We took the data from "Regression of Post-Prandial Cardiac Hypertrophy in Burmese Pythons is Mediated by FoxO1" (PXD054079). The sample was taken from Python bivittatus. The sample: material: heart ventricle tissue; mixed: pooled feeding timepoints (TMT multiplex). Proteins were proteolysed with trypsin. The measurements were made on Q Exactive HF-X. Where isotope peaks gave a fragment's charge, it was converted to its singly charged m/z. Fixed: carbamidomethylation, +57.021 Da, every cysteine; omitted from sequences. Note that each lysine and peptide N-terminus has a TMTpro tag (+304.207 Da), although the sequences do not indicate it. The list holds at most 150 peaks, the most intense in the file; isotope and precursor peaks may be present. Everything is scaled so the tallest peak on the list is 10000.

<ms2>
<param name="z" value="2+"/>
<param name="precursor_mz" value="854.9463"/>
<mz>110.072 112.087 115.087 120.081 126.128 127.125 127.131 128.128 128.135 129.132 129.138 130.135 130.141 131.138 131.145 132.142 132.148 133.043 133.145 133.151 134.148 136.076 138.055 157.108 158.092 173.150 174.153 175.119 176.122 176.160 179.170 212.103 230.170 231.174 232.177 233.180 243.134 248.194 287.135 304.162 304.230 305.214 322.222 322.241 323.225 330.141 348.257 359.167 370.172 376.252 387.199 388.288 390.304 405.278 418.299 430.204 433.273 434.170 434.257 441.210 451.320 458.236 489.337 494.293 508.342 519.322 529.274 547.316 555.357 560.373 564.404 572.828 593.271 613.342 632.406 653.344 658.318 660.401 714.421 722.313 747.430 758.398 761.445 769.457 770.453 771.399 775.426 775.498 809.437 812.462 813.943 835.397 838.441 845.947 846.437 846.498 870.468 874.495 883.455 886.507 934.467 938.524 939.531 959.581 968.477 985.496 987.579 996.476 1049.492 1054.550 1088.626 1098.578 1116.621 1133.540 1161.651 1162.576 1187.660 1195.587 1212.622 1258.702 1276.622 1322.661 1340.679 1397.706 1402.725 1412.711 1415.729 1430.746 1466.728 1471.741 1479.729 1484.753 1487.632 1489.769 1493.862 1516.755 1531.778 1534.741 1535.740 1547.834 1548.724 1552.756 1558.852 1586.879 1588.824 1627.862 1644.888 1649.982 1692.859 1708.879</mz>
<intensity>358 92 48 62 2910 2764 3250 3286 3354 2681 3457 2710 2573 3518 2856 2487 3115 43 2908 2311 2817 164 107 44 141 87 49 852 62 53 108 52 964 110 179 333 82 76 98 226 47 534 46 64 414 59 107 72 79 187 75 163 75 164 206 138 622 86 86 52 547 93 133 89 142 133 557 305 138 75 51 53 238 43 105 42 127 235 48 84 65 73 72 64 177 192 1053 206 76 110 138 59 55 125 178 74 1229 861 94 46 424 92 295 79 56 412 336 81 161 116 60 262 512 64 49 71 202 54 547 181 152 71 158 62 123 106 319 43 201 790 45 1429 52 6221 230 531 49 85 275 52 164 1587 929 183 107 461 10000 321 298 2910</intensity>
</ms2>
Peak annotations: y1 175.12, y2 304.16, y5 593.27, y6 722.31, y7 835.40, y8 934.47, y9 1049.49, y10 1162.58, y11 1276.62, b1 433.27, b2 547.32, b3 660.40, b4 775.43, b5 874.50, b6 987.58, b7 1116.62, b8 1187.66, b9 1258.70, y1-H2O 157.11, y1-NH3 158.09, y2-NH3 287.14, y3-CH4SO 387.20, y3-NH3 434.17, y4-CH4SO 458.24, y5-CH4SO 529.27, y6-CH4SO 658.32, y7-CH4SO 771.40, y8-CH4SO 870.47, y9-CH4SO 985.50, y10-CH4SO 1098.58, y11-CH4SO 1212.62, b4-NH3 758.40, b11-H2O 1516.76, a1 405.28, a2 519.32, a3 632.41, a4 747.43, a5 846.50, a6 959.58, a7 1088.63, parent-H2O^2+ 845.95, parent-NH3^2+ 846.44, parent 1708.88, imm(R-NH3) 112.09, tag ion 305.21, reporter ion 126.13, reporter ion 127.13, reporter ion 127.13, reporter ion 128.13, reporter ion 128.14, reporter ion 129.13, reporter ion 129.14, reporter ion 130.14, reporter ion 130.14, reporter ion 131.14, reporter ion 131.15, reporter ion 132.14, reporter ion 132.15, reporter ion 133.15, reporter ion 133.15, reporter ion 134.15, y1 isotope 176.12
Proposed sequence: QNLDVIEAAM(ox)ER
Certainty: confident
Modifications: oxidation on M10
Calculated mass: 1707.8786 Da
Mass error: -0.3 ppm
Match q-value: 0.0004
Protein match: ATP-dependent Clp protease proteolytic subunit (CLPP, A0A9F2KUI3)
Taxon: Python bivittatus
Stretches of unproven order: none